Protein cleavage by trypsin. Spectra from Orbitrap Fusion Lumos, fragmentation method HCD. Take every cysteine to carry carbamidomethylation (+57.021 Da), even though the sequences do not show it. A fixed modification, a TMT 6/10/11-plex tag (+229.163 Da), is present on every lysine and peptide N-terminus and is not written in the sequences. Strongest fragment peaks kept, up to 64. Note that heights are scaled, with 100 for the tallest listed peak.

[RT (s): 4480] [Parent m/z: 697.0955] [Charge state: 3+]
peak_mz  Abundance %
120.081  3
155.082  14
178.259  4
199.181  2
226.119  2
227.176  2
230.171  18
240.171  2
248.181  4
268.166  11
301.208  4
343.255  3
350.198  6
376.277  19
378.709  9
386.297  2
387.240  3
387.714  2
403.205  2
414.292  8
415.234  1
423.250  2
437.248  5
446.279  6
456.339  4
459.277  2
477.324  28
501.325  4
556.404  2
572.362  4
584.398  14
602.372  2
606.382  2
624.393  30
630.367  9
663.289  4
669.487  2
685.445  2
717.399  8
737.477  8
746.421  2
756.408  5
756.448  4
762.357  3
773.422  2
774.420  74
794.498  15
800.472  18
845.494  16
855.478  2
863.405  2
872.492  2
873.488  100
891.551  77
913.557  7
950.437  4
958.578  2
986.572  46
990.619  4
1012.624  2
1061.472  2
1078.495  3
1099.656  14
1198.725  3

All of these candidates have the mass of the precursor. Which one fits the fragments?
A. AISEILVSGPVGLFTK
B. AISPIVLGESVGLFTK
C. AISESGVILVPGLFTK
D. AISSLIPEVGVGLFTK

Choice C, AISESGVILVPGLFTK. Tally of matched b and y ions: 11 for A, 8 for B, 18 for C and 8 for D.

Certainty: firm, 99%
Peak labels:
120.081 imm. F
155.082 internal PG
199.181 internal IL-CO
227.176 internal IL
230.171 intact tag
268.166 internal PGL
301.208 b1
376.277 y1
386.297 a2
414.292 b2
415.234 internal PGLF
446.279 y6++
477.324 y2
501.325 b3
602.372 a4
606.382 y3-H2O
624.393 y3
630.367 b4
717.399 b5
737.477 y4
746.421 a6
756.408 b6-H2O
774.420 b6
794.498 y5
845.494 a7
855.478 b7-H2O
873.488 b7
891.551 y6
958.578 a8
986.572 b8
990.619 y7
1099.656 b9
1198.725 b10